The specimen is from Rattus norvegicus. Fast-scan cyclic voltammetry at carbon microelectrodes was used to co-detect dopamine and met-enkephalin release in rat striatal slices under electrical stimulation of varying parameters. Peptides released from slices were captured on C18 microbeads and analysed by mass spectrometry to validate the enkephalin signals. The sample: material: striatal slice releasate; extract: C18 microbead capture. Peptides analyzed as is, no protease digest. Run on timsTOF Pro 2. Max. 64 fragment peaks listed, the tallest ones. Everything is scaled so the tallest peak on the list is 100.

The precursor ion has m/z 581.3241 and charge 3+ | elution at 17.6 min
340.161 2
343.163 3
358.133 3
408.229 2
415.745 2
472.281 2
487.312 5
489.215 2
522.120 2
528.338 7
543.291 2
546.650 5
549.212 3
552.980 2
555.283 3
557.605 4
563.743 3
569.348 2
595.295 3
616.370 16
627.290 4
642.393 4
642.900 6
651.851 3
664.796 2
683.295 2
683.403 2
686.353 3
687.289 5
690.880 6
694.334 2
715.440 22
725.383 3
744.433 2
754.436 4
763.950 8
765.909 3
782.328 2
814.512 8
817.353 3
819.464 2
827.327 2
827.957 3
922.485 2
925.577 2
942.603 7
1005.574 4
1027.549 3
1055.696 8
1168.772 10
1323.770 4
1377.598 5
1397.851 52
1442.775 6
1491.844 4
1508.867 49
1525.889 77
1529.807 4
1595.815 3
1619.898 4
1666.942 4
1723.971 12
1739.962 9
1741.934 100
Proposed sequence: SEQNDILKVVEKRIA (confidence 99%)
Modified residues: none; Theoretical neutral mass: 1740.9734 Da; Precursor mass error: -13.1 ppm; Bonds covered: 10 of 14; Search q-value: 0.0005; Residues the ladder does not order: E11-A15
Peaks accounted for:
ion	m/z
NDI internal	343.163
QND internal	358.133
y9++	528.338
b10-NH3++	555.283
y5	616.370
y11++	642.393
b6	687.289
y6	715.440
y13-H2O++	754.436
y7	814.512
y14-NH3++	819.464
y14++	827.957
y8-NH3	925.577
y8	942.603
b9	1027.549
y9	1055.696
y10	1168.772
y12	1397.851
y13-NH3	1508.867
y13	1525.889